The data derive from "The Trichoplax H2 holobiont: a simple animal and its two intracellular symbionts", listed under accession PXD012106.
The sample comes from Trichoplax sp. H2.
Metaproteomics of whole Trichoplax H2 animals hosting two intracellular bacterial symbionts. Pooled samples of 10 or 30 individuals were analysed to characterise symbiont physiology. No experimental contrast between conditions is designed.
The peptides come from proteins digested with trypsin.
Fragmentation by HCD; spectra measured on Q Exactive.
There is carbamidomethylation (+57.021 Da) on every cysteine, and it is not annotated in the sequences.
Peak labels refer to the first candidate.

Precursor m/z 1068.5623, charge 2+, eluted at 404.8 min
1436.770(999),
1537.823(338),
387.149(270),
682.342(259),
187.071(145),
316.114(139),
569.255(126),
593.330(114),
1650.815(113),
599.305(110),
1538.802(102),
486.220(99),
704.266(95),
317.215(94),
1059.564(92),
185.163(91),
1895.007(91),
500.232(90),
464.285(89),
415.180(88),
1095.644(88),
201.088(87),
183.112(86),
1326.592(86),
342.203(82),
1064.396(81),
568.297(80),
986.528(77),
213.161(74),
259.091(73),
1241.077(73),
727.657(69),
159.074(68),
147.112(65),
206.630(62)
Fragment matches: y1 +K 147.11, y3 +LG 317.22, y4 +F 464.29, y5 +E 593.33, y9 1095.64, y12 +PED 1436.77, y13 +T 1537.82, b4 415.18, b5 +A 486.22, b6 +L 599.31, b7-H2O 682.34, prec-H2O²⁺ 1059.56, int(GE) 187.07, int(EA) 201.09, int(EE) 259.09, int(GEE) 316.11, int(DLL) 342.20, int(GEEA) 387.15, int(PEDLL) 568.30
Peptide matches:
* VGEEALTPEDLLYLEFLGK - near certain, 99%
Mods: none; Precursor mass error: +2.9 ppm; Explained intensity: 71%; Source protein: Vacuolar proton pump subunit B (TRIADDRAFT_32492, B3SAY3); Residues: 418-436; Observed mass: 2135.110 Da; Termini: one end was not made by the enzyme; Residues whose order the peaks leave open: V1-E4, P8-D10, L11-L14, L17-G18